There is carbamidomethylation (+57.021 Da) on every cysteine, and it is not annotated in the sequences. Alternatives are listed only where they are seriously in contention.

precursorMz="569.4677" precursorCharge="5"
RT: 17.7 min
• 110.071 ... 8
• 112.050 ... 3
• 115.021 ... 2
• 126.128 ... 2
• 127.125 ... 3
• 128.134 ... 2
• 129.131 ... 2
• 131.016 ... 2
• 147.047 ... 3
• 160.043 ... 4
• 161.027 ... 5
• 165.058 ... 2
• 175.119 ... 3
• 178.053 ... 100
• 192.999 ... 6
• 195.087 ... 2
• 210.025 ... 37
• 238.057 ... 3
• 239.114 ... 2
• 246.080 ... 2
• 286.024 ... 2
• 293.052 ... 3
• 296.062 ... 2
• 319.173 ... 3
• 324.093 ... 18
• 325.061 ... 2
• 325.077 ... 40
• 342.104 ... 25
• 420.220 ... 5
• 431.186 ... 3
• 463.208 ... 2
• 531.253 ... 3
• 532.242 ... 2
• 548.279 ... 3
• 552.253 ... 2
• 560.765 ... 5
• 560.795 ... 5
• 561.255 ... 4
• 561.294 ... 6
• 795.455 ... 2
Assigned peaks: {"175.119": "y1", "319.173": "y3", "420.220": "y4", "548.279": "y5", "531.253": "y5-NH3", "110.071": "imm(H)"}
Proposed sequence: ITHGQTGDTTRHSYSGHEQTTQTGSR - weak
Precursor neutral mass: 2842.302 Da

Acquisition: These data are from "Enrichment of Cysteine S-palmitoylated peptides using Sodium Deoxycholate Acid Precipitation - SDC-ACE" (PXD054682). The study covers Acyrthosiphon pisum and Mus musculus. Sample details: material: tissue membrane protein fraction (pooled TMT mix of six tissues); tmt channels: kidney, heart, brain, liver, brown adipose tissue, white adipose tissue (2 replicates each), tissue mixture; extract: SDC-ACE enriched de-palmitoylated peptides; method: TMTpro labelling, high pH RP fractionation, Orbitrap Exploris 480, HCD; fraction: high pH fraction 03. Cleavage enzyme: trypsin. Frag. method: HCD.